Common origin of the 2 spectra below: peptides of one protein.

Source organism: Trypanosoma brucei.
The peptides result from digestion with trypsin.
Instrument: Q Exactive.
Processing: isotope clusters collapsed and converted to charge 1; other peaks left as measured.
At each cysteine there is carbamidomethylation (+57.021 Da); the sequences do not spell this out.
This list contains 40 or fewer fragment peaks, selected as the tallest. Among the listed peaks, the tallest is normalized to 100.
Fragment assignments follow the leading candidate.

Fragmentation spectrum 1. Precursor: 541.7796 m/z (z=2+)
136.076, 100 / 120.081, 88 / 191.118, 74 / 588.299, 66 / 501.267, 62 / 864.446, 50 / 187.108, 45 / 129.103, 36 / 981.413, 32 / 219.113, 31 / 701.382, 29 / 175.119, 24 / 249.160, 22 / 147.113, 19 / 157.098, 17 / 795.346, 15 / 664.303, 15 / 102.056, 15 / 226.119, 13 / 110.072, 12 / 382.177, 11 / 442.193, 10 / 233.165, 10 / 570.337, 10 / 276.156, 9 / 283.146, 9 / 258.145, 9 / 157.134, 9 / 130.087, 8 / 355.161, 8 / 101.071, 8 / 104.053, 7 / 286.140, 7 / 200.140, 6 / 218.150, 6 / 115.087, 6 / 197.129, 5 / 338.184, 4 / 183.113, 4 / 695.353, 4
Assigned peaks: 101.071 is imm. Q, 102.056 is imm. E, 120.081 is imm. F, 129.103 is y1-H2O, 130.087 is y1-NH3, 136.076 is imm. Y, 147.113 is y1, 191.118 is a2, 219.113 is b2, 226.119 is int. PQ, 258.145 is y2-H2O, 276.156 is y2, 286.140 is y5-NH3++, 355.161 is int. PQE, 382.177 is b3, 442.193 is int. SPQE, 501.267 is y4, 588.299 is y5, 701.382 is y6, 864.446 is y7
ID: AFYISPQEK (secure, 99%)

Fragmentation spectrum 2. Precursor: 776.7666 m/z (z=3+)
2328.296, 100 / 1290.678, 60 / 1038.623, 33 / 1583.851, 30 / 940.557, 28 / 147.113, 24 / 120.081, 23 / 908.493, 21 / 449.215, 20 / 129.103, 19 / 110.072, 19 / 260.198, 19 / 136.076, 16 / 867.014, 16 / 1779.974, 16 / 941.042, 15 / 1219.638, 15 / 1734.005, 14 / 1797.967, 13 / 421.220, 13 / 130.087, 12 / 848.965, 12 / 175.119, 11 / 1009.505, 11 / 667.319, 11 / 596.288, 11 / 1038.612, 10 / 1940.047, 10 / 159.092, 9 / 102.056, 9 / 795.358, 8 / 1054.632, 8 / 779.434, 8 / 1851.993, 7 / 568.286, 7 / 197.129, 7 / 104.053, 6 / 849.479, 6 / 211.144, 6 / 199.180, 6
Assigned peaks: 102.056 is imm. E, 110.072 is imm. H, 120.081 is imm. F, 129.103 is y1-H2O, 130.087 is y1-NH3, 147.113 is y1, 159.092 is imm. W, 197.129 is a2, 211.144 is int. PL, 260.198 is y2, 421.220 is a4, 449.215 is b4, 568.286 is a5, 596.288 is b5, 667.319 is b6, 848.965 is b15++, 867.014 is y16++, 940.557 is y17++, 1009.505 is b8, 1038.623 is y10, 1219.638 is b10, 1290.678 is b11, 1583.851 is b14, 1779.974 is b16-H2O, 1797.967 is b16, 1851.993 is b17-NH3, 1940.047 is b18, 2328.296 is precursor
ID: [-17.0265]-QLSHFAWRPLAPPVLTAAEIK (secure, 99%)

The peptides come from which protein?
Translation initiation factor, putative (Tb05.26K5.1010, Q57ZT3).

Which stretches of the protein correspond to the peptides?
AFYISPQEK (237-245), QLSHFAWRPLAPPVLTAAEIK (574-594).

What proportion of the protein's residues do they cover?
They cover 4% of the protein, 30 of its 696 residues.